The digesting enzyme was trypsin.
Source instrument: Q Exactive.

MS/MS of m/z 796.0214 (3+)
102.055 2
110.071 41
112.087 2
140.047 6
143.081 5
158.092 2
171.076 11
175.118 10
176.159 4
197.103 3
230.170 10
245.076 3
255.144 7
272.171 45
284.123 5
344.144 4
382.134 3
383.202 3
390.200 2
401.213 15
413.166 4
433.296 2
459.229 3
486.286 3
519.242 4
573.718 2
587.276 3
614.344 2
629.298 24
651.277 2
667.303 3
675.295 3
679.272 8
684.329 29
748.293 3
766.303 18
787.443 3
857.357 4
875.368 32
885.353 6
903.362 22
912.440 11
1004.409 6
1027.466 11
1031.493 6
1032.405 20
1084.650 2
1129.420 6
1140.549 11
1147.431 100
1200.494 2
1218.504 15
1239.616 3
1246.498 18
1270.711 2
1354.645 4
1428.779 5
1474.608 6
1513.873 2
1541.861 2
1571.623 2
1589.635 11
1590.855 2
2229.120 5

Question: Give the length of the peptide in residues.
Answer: Residues: 18.

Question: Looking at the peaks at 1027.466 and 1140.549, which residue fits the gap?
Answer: A difference of 113.083 is observed; it matches leucine or isoleucine (L/I), residue mass 113.084.

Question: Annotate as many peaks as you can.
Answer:
175.118: y1
272.171: y2
401.213: y3
587.276: y5
684.329: y6
912.440: y8
1027.466: y9
1140.549: y10
1239.616: y11
1354.645: y12
390.200: b1
519.242: b2
679.272: b3
766.303: b4
903.362: b5
1032.405: b6
1147.431: b7
1246.498: b8
1474.608: b10
1589.635: b11
158.092: y1-17
255.144: y2-17
383.202: y3-18
667.303: y6-17
748.293: b4-18
885.353: b5-18
1129.420: b7-18
1571.623: b11-18
651.277: a3
875.368: a5
1004.409: a6
1218.504: a8
245.076: internal ED
284.123: internal PAD
344.144: internal EDV
382.134: internal HED
413.166: internal PADE
102.055: E immonium
110.071: H immonium
112.087: R-17 immonium
230.170: cleaved tag

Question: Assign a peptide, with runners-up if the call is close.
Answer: (+229.16)-C(+57.02)EC(+57.02)SHEDVLDDLPADEPR, 99%

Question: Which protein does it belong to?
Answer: ADF-H domain-containing protein (NEMVEDRAFT_v1g236923, A7S4X7), residues 47 to 64.

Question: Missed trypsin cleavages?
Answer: No.

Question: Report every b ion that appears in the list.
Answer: b1, b2, b3, b4, b5, b6, b7, b8, b10 and b11.